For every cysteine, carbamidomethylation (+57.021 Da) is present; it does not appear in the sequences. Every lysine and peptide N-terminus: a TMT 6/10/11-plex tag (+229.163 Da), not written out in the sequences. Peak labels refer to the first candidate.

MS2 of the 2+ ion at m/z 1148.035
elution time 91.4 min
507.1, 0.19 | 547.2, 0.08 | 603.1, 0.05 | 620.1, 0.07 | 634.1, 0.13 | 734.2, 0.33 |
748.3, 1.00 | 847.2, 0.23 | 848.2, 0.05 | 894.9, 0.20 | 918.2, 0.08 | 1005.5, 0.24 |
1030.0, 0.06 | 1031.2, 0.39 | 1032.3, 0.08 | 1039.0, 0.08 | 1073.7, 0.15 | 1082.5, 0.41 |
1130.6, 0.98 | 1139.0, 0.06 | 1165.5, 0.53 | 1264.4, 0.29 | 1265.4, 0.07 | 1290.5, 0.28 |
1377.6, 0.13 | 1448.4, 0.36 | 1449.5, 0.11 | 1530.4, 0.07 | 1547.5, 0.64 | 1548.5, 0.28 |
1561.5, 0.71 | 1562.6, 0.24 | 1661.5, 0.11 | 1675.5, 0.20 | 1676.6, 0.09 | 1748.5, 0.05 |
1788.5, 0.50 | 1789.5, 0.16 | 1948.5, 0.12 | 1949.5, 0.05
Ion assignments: 507.1: y4, 547.2: b3, 603.1: y5-NH3, 620.1: y5, 634.1: b4, 734.2: y6, 748.3: b5, 847.2: y7, 848.2: y7 isotope, 918.2: y8, 1005.5: y9, 1031.2: b8, 1032.3: b8 isotope, 1130.6: b9, 1139.0: precursor-H2O 2+, 1165.5: y10, 1264.4: y11, 1265.4: y11 isotope, 1290.5: b10, 1377.6: b11, 1448.4: b12, 1449.5: b12 isotope, 1530.4: y14-NH3, 1547.5: y14, 1548.5: y14 isotope, 1561.5: b13, 1562.6: b13 isotope, 1661.5: y15, 1675.5: b14, 1676.6: b14 isotope, 1748.5: y16, 1788.5: b15, 1789.5: b15 isotope, 1948.5: b16, 1949.5: b16 isotope
Hits: {"GEMSNPGEVCSALNLCQSL": "almost certain, 99%"}
Mods: only the fixed ones
Chemical formula: C90[13C]4H156N25[15N]O34S3
Monoisotopic mass: 2294.0544 Da
Intensity explained: 91%
Bond coverage: 12 of 18
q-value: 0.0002
Source protein: Prosaposin (Psap, Q61207)

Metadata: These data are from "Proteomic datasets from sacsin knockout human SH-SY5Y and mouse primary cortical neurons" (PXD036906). organism=Mus musculus. Proteolysis: trypsin. Note that fragmentation was by CID. Fragments were measured at unit resolution, so match them within 0.5 m/z.